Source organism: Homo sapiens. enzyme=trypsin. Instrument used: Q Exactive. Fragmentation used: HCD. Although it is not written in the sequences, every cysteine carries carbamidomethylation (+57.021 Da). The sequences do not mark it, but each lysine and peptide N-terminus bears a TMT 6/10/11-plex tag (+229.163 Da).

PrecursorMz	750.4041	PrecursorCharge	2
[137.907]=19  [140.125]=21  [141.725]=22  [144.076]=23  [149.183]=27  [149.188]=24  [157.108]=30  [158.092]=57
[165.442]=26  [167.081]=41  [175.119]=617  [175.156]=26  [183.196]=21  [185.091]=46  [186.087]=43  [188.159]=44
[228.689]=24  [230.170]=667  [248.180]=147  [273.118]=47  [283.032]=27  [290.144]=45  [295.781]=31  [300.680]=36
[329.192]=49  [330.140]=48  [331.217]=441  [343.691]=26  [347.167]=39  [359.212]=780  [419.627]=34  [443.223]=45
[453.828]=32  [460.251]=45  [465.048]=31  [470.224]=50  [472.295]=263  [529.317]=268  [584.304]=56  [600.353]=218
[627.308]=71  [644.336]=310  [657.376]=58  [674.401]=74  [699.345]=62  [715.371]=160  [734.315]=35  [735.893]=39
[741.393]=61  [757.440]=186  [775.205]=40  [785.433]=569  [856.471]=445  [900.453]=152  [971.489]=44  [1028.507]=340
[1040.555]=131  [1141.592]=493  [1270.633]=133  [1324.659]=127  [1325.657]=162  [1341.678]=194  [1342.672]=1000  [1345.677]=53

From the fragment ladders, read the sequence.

Precursor m/z 750.4041, charge 2+, neutral mass 1498.794 Da.

y series | from C-terminus | start H2O + H+ (19.018):
y1 175.119: +156.101 = R
y2 290.144: +115.025 = D
y3 347.167: +57.023 = G
y4 460.251: +113.084 = L/I
y6 644.336: +184.085 = tentatively P + S, order unknown
y7 715.371: +71.035 = A
y9 900.453: +185.082 = tentatively A + N, or G + Q, order unknown
y10 971.489: +71.036 = A
y11 1028.507: +57.018 = G
y12 1141.592: +113.085 = L/I
Taking the last y ion from MH+ leaves 358.21 = E with the terminal +229.16

b fragments, read from the N-terminus, starting with one proton (1.007):
b1 359.212: +358.205 = E with the terminal +229.16
b2 472.295: +113.083 = L/I
b3 529.317: +57.022 = G
b4 600.353: +71.036 = A
b5 657.376: +57.023 = G
b6 785.433: +128.057 = Q
b7 856.471: +71.038 = A
b9 1040.555: +184.084 = tentatively P + S, order unknown

Result: ELGAGQA[184.084]LGDR, incomplete where a mass is shown. L stands for leucine or isoleucine, which have the same mass.

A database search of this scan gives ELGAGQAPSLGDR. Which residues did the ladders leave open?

The gap of 184.084 is PS, calculated 184.085.
Its calculated mass is 1498.794 Da, and the precursor gives 1498.794.

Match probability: 0.99
Peak annotations: 175.119: y1, 290.144: y2, 347.167: y3, 460.251: y4, 644.336: y6, 715.371: y7, 900.453: y9, 971.489: y10, 1028.507: y11, 1141.592: y12, 359.212: b1, 472.295: b2, 529.317: b3, 600.353: b4, 657.376: b5, 785.433: b6, 856.471: b7, 1040.555: b9, 157.108: y1-H2O, 158.092: y1-NH3, 273.118: y2-NH3, 330.140: y3-NH3, 443.223: y4-NH3, 627.308: y6-NH3, 331.217: a1, 757.440: a6, 741.393: precursor-H2O^2, 167.081: internal-PS-H2O, 185.091: internal-PS, 186.087: internal-GQ, 470.224: internal-PSLGD, 230.170: intact tag